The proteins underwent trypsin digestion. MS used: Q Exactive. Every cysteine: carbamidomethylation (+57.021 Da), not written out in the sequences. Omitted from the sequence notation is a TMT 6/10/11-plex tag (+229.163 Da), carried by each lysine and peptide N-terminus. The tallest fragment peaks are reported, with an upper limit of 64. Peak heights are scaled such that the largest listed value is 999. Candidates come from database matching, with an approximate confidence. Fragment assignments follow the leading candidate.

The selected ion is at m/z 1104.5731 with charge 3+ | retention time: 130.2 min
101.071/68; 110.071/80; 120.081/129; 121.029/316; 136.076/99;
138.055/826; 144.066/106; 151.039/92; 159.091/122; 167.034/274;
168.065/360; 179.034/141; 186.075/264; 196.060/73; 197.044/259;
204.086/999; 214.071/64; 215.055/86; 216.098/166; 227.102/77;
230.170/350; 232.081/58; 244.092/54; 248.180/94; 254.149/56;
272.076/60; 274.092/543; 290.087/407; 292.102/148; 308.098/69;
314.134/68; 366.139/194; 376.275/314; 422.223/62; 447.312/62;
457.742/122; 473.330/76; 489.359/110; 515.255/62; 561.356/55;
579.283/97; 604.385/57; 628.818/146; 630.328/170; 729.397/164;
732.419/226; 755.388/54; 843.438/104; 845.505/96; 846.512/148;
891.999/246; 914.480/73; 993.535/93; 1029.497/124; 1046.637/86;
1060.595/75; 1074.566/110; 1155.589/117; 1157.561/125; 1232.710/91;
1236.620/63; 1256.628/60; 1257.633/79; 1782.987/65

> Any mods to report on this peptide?
The answer is no.

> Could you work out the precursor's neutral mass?
It is 3310.697 Da, since (m/z − 1.00728) × 3 gives that value.

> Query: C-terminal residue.
K, lysine.

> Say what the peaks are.
Imm-Q = 101.071 | Imm-F = 120.081 | Imm-Y = 136.076 | Imm-W = 159.091 | intact tag = 230.170 | y1 = 376.275 | y2 = 447.312 | y3 = 561.356 | b4 = 630.328 | b5 = 729.397 | y5 = 732.419 | b6 = 843.438 | y6 = 845.505 | b7 = 914.480 | b8 = 1029.497 | y8 = 1060.595 | b9 = 1157.561 | b10 = 1256.628 | b10 13C = 1257.633

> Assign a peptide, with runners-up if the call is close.
1. AEAEVNADQVATVIWDYFSQLGNNAK (very strong)

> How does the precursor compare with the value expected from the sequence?
theoretical_mz=1104.5698; error=+3.0 ppm.

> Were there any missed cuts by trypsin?
Zero missed sites.

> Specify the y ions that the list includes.
y1, y2, y3, y5, y6 and y8.